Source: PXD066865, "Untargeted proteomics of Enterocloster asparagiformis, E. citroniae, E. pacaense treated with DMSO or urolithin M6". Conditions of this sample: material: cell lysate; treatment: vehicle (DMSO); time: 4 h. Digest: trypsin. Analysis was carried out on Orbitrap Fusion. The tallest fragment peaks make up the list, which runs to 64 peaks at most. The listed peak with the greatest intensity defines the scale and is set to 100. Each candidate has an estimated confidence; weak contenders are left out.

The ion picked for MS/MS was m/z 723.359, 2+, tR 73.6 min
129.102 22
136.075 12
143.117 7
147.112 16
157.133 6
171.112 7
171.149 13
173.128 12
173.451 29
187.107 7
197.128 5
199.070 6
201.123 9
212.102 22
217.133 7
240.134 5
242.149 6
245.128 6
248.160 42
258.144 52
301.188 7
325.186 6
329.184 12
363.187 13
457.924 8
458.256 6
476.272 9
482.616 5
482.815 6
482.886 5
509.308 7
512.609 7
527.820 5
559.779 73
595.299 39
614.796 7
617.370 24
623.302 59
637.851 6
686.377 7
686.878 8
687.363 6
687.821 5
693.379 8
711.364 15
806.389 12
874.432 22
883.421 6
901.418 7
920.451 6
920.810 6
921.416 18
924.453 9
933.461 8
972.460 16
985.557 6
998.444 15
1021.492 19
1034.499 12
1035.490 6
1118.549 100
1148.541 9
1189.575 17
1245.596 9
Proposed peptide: LSPNIDTNDLN[Deamidated]TK
Confidence: very strong
Modifications: deamidation on N11; Formula: C60H100N16O25; Intensity explained: 27%; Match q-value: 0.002; Measured neutral mass: 1444.703 Da; Order not shown by the fragments: L1-S2, T7-D9
Explained peaks:
129.102,y1-H2O
147.112,y1
173.128,a2
201.123,b2
248.160,y2
325.186,int(PNI)
363.187,y3
458.256,y4-H2O
476.272,y4
623.302,y11^2+
806.389,y7
921.416,y8
1034.499,y9
1148.541,y10
1245.596,y11